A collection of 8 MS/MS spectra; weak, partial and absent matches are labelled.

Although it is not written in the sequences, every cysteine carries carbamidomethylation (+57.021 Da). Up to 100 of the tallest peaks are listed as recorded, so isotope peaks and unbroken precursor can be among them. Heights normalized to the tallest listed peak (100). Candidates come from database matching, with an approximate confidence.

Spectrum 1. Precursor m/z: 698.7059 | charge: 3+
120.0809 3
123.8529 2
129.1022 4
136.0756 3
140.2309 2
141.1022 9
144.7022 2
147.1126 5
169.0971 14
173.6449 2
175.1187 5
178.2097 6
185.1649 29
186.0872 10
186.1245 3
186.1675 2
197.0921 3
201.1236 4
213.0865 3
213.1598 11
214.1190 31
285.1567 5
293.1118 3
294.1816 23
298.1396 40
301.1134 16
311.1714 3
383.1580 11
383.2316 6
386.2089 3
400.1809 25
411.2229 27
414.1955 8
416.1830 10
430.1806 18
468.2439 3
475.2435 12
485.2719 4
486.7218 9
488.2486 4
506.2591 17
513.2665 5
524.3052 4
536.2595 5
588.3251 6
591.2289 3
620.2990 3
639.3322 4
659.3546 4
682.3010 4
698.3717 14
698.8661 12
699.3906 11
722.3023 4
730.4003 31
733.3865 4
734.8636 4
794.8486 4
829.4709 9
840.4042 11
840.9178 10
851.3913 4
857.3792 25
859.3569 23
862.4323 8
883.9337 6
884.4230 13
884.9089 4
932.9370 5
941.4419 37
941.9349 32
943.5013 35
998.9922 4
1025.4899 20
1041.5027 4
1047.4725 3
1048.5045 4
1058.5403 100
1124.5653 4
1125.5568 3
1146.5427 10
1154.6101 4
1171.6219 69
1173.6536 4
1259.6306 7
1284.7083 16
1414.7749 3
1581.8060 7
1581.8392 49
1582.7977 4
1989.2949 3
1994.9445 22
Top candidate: VNADIPAEILN[+0.9840]NVAALHYR [0.90]; VNADIPAEILNN[+0.9840]VAALHYR [0.05]
Residues whose order the peaks leave open: V1-N2, P6-E8, H17-Y18
Fragment ions, taking the likeliest candidate:
136.0756 immonium Y
141.1022 int PA-CO
169.0971 int PA
175.1187 y1
186.0872 int NA
186.1245 a2
197.0921 b2-NH3
214.1190 b2
285.1567 b3
298.1396 int PAE
301.1134 int NAD
383.1580 b4-NH3
400.1809 b4
411.2229 int IPAE
414.1955 int NADI
475.2435 y3
485.2719 a5
513.2665 b5
524.3052 int PAEIL
588.3251 y4
639.3322 int PAEILN[+0.9840]
659.3546 y5
730.4003 y6
829.4709 y7
943.5013 y8
1041.5027 y9-NH3
1058.5403 y9
1171.6219 y10
1284.7083 y11
1581.8392 y14

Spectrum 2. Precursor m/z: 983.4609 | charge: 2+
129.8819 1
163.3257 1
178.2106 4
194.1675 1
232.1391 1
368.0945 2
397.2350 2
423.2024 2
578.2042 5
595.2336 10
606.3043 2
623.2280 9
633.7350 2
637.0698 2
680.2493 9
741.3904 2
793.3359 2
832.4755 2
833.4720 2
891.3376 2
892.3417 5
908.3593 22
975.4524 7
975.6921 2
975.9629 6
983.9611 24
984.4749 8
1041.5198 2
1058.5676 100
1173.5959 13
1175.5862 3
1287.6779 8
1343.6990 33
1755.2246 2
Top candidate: CIDN[-17.0265]HGLDPELLCTLGR [0.35]
Fragment ions:
232.1391 y2
423.2024 int HGLD
595.2336 a5
606.3043 y5
623.2280 b5
680.2493 b6
793.3359 b7
832.4755 y7
891.3376 b8-NH3
908.3593 b8
1058.5676 y9
1173.5959 y10
1343.6990 y12

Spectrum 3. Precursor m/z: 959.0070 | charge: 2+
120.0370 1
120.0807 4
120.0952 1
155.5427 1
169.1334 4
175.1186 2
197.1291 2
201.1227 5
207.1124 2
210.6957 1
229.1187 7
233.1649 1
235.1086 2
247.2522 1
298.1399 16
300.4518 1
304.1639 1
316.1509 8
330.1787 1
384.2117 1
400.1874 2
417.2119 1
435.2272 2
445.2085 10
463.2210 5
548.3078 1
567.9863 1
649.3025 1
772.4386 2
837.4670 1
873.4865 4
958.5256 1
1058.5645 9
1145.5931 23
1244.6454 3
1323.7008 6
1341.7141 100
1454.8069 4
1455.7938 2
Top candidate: DLSFLPVSGQTGQGLLQ[+0.9840]R [0.95]
Residues whose order the peaks leave open: D1-L2, G9-Q10, G12-L16
Fragment ions:
120.0807 immonium F
169.1334 int PV-CO
175.1186 y1
197.1291 int PV
201.1227 a2
207.1124 int SF-CO
229.1187 b2
235.1086 int SF
298.1399 b3-H2O
304.1639 y2
316.1509 b3
435.2272 a4
445.2085 b4-H2O
463.2210 b4
772.4386 b7
873.4865 y8
1058.5645 y10
1145.5931 b11
1244.6454 y12
1323.7008 y13-H2O
1341.7141 y13
1454.8069 y14

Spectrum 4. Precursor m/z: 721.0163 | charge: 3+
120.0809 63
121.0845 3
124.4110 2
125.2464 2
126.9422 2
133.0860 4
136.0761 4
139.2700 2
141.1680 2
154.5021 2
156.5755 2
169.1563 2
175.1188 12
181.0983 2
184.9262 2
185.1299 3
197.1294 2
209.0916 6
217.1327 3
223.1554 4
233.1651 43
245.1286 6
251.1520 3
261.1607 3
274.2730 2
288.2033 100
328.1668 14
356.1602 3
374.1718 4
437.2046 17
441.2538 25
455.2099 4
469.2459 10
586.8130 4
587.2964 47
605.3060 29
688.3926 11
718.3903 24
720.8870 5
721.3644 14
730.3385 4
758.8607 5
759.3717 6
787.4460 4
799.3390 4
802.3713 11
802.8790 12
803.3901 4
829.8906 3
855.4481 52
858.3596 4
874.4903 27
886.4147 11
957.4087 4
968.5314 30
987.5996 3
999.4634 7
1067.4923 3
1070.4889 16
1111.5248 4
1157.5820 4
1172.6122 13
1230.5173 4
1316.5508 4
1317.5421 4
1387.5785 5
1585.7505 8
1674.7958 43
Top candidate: EPFIASGGDDGFLHIW[+15.9949]DLR [0.75]
Fragment ions:
120.0809 immonium F
121.0845 immonium F 13C
175.1188 y1
185.1299 int IA
209.0916 b2-H2O
217.1327 int PF-CO
223.1554 int LH-CO
233.1651 int FI-CO
245.1286 int PF
251.1520 int LH
261.1607 int FI
288.2033 y2
356.1602 b3-H2O
374.1718 b3
469.2459 b4-H2O
586.8130 y9²⁺
587.2964 y4-H2O
605.3060 y4
718.3903 y5
758.8607 y13²⁺
759.3717 b8
802.3713 y14²⁺
802.8790 y14²⁺ 13C
855.4481 y6
968.5314 y7
1172.6122 y9
1585.7505 y14-H2O
1674.7958 y15

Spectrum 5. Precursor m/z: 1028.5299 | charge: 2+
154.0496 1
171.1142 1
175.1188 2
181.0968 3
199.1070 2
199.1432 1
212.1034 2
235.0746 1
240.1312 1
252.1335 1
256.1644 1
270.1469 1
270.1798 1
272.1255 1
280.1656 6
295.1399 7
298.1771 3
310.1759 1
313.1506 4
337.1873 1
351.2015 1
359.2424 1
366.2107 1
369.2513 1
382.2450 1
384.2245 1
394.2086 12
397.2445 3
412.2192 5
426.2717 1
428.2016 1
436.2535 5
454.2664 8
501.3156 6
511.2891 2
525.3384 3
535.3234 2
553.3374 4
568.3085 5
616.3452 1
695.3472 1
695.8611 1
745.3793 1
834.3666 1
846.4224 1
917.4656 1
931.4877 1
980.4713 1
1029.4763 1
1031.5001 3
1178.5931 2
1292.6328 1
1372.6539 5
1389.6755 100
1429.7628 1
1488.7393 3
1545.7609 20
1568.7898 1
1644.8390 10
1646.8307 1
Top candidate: [+43.0058]-APTVVGVPNFNATEDAAALR [0.85]
Residues whose order the peaks leave open: A1-P2, A18-L19
Fragment ions:
171.1142 int PT-CO
175.1188 y1
181.0968 int PT-H2O
199.1070 int PT
199.1432 int VV
212.1034 b2
256.1644 int VVG
280.1656 int PTV-H2O
295.1399 b3-H2O
298.1771 int PTV
313.1506 b3
359.2424 y3
384.2245 a4
394.2086 b4-H2O
397.2445 int PTVV
412.2192 b4
454.2664 int PTVVG
501.3156 y5
511.2891 b5
553.3374 int PTVVGV
568.3085 b6
616.3452 y6
695.3472 y13²⁺
745.3793 y7
846.4224 y8
917.4656 y9
1031.5001 y10
1178.5931 y11
1292.6328 y12
1372.6539 y13-NH3
1389.6755 y13
1488.7393 y14
1545.7609 y15
1644.8390 y16

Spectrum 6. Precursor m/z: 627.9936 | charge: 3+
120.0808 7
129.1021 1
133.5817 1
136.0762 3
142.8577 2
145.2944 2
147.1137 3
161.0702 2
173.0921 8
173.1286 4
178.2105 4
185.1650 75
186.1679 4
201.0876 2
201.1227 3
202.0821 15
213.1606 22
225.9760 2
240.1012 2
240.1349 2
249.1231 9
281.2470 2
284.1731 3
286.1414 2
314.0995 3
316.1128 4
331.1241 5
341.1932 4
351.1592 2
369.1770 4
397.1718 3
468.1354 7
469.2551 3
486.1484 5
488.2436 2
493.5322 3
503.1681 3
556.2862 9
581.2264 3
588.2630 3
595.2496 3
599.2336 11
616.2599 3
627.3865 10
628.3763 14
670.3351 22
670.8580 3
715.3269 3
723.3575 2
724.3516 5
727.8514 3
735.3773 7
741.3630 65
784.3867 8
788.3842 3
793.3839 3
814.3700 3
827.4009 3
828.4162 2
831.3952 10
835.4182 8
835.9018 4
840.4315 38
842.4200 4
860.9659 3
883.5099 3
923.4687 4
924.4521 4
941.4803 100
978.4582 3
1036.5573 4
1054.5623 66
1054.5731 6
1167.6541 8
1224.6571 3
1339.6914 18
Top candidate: IVSNEN[+0.9840]GIITVANSQGHK [0.95]
Residues whose order the peaks leave open: I1-V2, S3-E5
Fragment ions:
129.1021 y1-H2O
147.1137 y1
173.1286 int TV-CO
185.1650 a2
186.1679 a2 13C
201.1227 int TV
202.0821 int SN
213.1606 b2
284.1731 y2
286.1414 int N[+0.9840]GI
331.1241 int SNE
341.1932 y3
469.2551 y4
556.2862 y5
670.3351 y6
715.3269 b7
723.3575 y7-H2O
724.3516 y7-NH3
741.3630 y7
828.4162 b8
835.4182 y16²⁺
840.4315 y8
923.4687 b9-H2O
924.4521 b9-NH3
941.4803 b9
1036.5573 y10-H2O
1054.5623 y10
1167.6541 y11
1224.6571 y12
1339.6914 y13

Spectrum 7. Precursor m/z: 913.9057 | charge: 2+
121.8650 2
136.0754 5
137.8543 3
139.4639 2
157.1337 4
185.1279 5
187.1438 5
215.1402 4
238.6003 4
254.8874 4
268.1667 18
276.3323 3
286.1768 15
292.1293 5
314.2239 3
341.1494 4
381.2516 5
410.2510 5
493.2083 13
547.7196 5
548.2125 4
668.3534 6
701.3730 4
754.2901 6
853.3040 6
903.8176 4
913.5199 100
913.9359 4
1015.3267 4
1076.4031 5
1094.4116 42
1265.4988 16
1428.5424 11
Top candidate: AITIYGNPENCTN[+0.9840]ACK [0.85]
Residues whose order the peaks leave open: A1-I2, G6-N7, P8-N10, C11-T12, N13-K16
Fragment ions:
136.0754 immonium Y
157.1337 a2
185.1279 b2
187.1438 int IT-CO
215.1402 int IT
268.1667 b3-H2O
286.1768 b3
381.2516 b4-H2O
493.2083 y4
547.7196 y9²⁺
754.2901 y6
1076.4031 y9-H2O
1094.4116 y9
1265.4988 y11
1428.5424 y12

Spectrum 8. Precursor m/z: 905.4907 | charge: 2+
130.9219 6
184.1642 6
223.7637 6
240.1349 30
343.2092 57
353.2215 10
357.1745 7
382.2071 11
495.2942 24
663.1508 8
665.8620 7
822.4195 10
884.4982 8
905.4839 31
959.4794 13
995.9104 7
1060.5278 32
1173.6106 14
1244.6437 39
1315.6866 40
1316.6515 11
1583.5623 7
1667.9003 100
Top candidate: [+43.0058]-VPAALAALTHAVGHDPAR [0.75]
Fragment ions:
240.1349 b2
343.2092 y3
382.2071 b4
495.2942 b5
822.4195 y8
905.4839 p²⁺
959.4794 y9
1060.5278 y10
1173.6106 y11
1244.6437 y12
1315.6866 y13
1667.9003 y17

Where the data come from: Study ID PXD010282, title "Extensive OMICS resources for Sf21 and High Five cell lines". Species in the dataset: Spodoptera frugiperda and Trichoplusia ni. The peptides come from proteins digested with trypsin. Fragments with a clear isotope pattern were recalculated as singly charged ions.